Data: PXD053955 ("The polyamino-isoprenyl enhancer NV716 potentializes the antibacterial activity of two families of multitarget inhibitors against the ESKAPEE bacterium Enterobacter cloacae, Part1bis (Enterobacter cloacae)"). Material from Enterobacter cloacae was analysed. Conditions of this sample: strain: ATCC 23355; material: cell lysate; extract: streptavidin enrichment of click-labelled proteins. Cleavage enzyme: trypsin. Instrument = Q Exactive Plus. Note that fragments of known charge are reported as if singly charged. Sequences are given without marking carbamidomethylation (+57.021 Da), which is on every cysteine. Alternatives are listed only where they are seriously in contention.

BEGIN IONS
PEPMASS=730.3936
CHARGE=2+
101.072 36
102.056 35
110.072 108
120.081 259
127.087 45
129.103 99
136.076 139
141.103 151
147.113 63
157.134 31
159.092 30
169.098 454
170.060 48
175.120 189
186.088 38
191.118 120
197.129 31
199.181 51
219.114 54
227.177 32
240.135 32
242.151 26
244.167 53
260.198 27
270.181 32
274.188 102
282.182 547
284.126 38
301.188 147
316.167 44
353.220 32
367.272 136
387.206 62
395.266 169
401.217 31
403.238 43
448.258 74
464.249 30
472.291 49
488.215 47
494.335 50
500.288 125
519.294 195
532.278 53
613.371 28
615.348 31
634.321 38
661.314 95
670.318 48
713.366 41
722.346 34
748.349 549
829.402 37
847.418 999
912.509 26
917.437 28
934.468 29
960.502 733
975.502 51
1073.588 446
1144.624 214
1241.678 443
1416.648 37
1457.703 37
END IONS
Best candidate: FAPALIVSEEEVR - firm
PTMs: none | Elemental formula: C66H106N16O21 | Precursor error: +0.5 ppm | Bond coverage: 10 of 12 | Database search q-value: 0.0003 | Neutral mass: 1458.773 Da | Residues whose order the peaks leave open: F1-A2
Peak assignments: 102.056 Imm-E, 120.081 Imm-F, 141.103 internal-AP-CO, 169.098 internal-AP, 175.120 y1, 191.118 a2, 199.181 internal-LI-CO, 219.114 b2, 227.177 internal-LI, 240.135 internal-APA, 274.188 y2, 282.182 internal-PAL, 316.167 b3, 353.220 internal-APAL, 387.206 b4, 395.266 internal-PALI, 472.291 a5, 494.335 internal-PALIV, 500.288 b5, 532.278 y4, 613.371 b6, 661.314 y5, 748.349 y6, 829.402 y7-H2O, 847.418 y7, 960.502 y8, 1073.588 y9, 1144.624 y10, 1241.678 y11